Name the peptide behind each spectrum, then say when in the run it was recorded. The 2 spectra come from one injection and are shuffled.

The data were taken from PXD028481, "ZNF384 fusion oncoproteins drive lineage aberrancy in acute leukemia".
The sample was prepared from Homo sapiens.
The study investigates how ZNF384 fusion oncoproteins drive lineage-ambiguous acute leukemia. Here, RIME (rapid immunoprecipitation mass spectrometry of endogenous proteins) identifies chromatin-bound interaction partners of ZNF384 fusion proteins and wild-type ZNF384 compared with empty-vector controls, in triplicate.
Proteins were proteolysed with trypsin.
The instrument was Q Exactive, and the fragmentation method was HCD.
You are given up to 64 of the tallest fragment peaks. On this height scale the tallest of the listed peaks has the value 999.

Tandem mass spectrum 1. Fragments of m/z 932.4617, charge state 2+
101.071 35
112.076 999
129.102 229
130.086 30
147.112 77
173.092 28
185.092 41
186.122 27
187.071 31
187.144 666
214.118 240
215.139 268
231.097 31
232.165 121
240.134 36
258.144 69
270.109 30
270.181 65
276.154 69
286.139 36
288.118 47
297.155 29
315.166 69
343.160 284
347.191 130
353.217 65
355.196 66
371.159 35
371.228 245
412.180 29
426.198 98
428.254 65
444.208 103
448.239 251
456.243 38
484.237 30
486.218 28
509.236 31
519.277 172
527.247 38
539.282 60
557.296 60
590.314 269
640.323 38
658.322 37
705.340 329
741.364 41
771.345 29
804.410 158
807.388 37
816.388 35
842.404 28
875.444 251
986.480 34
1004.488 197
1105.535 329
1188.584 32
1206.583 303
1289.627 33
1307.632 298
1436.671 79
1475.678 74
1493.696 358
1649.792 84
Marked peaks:
129.102  y1-18
130.086  y1-17
147.112  y1
173.092  int(AT)
186.122  int(K(fo)G-28)
187.071  int(GE)
187.144  a2
214.118  int(K(fo)G)
215.139  b2
231.097  int(ET)
258.144  y2-18
270.109  int(GET-18)
270.181  int(LK(fo))
276.154  y2
286.139  int(AVD)
288.118  int(GET)
315.166  int(AATA)
343.160  int(K(fo)GE)
347.191  y3
353.217  b3-18
371.228  b3
428.254  b4
444.208  int(K(fo)GET)
448.239  y4
456.243  int(LK(fo)GE)
519.277  y5
539.282  b5-18
557.296  b5
590.314  y6
640.323  b6-18
705.340  y7
804.410  y8
816.388  y16-18^2
875.444  y9
986.480  y10-18
1004.488  y10
1105.535  y11
1206.583  y12
1289.627  y13-18
1307.632  y13
1436.671  y14
1475.678  y15-18
1493.696  y15
1649.792  y16
Best hit: TLK(fo)GETTTEAVDAATAEK - 90%
Recorded at 49.5 min

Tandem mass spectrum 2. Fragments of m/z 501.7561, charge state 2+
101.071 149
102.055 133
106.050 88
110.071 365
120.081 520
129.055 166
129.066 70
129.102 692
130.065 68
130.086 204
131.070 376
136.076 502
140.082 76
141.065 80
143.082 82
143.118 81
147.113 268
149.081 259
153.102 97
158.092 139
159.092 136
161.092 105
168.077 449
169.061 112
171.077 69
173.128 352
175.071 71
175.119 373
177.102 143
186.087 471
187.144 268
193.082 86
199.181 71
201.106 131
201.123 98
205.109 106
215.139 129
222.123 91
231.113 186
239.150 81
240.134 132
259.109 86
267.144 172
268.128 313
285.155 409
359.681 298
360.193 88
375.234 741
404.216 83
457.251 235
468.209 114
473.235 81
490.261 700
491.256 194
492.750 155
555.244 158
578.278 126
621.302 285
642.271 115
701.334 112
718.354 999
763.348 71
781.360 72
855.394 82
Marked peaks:
101.071  a1
158.092  a2
168.077  b2-18
169.061  b2-17
173.128  int(SL-28)
175.119  y1
186.087  b2
201.123  int(SL)
267.144  b3-18
268.128  b3-17
285.155  b3
359.681  y6^2
375.234  y3
473.235  y4-17
490.261  y4
492.750  prec-18^2
621.302  y5
701.334  y6-17
718.354  y6
Best hit: QGVPMN(deam)SLR - 99%
Recorded at 35.5 min